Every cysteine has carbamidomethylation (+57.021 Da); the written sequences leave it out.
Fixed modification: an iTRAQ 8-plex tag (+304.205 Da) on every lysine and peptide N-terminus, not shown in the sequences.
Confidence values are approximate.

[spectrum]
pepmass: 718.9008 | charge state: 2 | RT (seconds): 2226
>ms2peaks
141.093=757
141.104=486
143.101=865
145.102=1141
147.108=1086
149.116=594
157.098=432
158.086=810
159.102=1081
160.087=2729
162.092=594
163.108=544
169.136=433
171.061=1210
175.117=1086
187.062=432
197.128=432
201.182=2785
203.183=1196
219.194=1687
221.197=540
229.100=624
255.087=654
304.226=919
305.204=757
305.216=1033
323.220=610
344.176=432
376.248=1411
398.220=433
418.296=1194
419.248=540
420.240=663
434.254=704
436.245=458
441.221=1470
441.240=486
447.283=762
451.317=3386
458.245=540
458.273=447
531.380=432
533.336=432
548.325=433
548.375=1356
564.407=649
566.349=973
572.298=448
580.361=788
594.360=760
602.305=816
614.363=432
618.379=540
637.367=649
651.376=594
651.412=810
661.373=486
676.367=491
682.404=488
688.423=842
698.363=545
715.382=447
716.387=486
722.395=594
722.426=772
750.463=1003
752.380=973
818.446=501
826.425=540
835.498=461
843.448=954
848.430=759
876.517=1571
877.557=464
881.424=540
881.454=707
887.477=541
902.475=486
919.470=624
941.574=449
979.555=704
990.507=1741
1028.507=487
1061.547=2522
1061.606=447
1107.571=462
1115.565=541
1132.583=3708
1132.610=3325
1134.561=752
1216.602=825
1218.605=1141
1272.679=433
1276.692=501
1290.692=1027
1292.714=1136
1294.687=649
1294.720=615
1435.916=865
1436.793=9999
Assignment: AAFQLGSPWR, secure, 99%
Calculated mass: 1435.7879 Da
Share of listed intensity explained: 27%
Cleavages seen: 7 of 9
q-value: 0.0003
Taxon: Mus musculus
Neutral mass: 1435.787 Da
Peak labels: 1436.793 [prec], 1061.547 [y(9)], 990.507 [y(8)], 441.221 [y(3)-NH3], 376.248 [b(1)], 175.117 [y(1)], 843.448 [y(7)], 602.305 [y(5)], 722.426 [b(4)], 447.283 [b(2)], 594.360 [b(3)], 979.555 [b(7)], 698.363 [y(6)-NH3], 458.245 [y(3)], 826.425 [y(7)-NH3], 835.498 [b(5)], 715.382 [y(6)], 344.176 [y(2)-NH3]

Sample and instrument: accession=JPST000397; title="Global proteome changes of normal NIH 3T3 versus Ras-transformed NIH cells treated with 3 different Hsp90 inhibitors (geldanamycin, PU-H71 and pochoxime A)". Biological source: Mus musculus. An isogenic pair of normal and Ras-transformed NIH-3T3 mouse fibroblasts was used to test how three chemically different Hsp90 inhibitors (geldanamycin, PU-H71, pochoxime A) change the proteome, and whether transformed cells are more sensitive. Cells were treated at IC25 doses or with DMSO for 24 h, and the eight conditions were multiplexed with iTRAQ 8-plex in three biological experiments, each fractionated before LC-MS/MS. Sample conditions: material: cultured fibroblast cells; time: 24 h treatment; medium: DMEM with 10% fetal bovine serum; mixed in run: normal NIH-3T3 and Ras-transformed NIH-3T3 cells treated with vehicle (DMSO), geldanamycin, PU-H71 or pochoxime A. The enzyme used for digestion was trypsin. The mass spectrometer was TripleTOF 5600.